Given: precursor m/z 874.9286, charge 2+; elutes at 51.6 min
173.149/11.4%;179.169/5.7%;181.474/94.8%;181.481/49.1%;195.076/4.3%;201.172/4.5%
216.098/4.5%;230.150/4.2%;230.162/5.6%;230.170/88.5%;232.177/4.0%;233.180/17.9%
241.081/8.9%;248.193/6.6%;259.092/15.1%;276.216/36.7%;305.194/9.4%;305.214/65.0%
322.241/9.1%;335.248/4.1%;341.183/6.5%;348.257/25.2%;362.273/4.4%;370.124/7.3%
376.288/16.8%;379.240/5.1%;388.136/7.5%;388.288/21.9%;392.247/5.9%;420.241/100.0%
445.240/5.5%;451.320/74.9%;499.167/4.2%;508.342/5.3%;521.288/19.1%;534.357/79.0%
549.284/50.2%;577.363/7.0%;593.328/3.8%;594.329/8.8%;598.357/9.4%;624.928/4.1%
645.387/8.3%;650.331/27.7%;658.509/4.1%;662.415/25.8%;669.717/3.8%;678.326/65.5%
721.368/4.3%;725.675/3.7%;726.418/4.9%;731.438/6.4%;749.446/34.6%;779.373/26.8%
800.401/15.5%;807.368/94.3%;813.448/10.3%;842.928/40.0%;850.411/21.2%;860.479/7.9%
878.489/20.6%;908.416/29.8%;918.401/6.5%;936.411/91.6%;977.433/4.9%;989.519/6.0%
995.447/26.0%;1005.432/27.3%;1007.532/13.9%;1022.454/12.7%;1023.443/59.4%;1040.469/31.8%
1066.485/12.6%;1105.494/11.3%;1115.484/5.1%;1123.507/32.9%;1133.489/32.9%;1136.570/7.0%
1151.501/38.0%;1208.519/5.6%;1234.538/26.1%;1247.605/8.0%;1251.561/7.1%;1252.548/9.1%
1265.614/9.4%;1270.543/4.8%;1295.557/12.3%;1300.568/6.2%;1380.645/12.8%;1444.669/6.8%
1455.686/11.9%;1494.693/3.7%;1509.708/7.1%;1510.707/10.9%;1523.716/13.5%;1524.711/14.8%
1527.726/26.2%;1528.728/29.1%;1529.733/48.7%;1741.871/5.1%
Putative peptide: (tmtpro)-DEEEESQM(ox)K(tmtpro)
Estimated confidence: near certain, 99%
Formula: C59[13C]14H119N13[15N]4O29S; Monoisotopic mass: 1747.8431 Da; Mass error: -0.3 ppm; Bond coverage: 8 of 8; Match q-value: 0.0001; Protein match: Drebrin (Dbn1, Q9QXS6); Protein positions: 262-270
Marked peaks:
305.214  intact tag
370.124  EEE-H2O internal
388.136  EEE internal
392.247  a1
420.241  b1
451.320  y1
521.288  a2
534.357  y2-CH4SO
549.284  b2
598.357  y2
650.331  a3
662.415  y3-CH4SO
678.326  b3
726.418  y3
749.446  y4-CH4SO
779.373  a4
807.368  b4
813.448  y4
842.928  precursor-CH4SO++
878.489  y5-CH4SO
908.416  a5
918.401  b5-H2O
936.411  b5
995.447  a6
1005.432  b6-H2O
1007.532  y6-CH4SO
1023.443  b6
1123.507  a7
1133.489  b7-H2O
1136.570  y7-CH4SO
1151.501  b7
1234.538  b8-CH4SO
1265.614  y8-CH4SO

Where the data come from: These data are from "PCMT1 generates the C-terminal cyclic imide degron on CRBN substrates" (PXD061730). The study covers Homo sapiens and Mus musculus. The protein sample was treated with trypsin for digestion. The instrument was Orbitrap Eclipse, and the fragmentation method was HCD.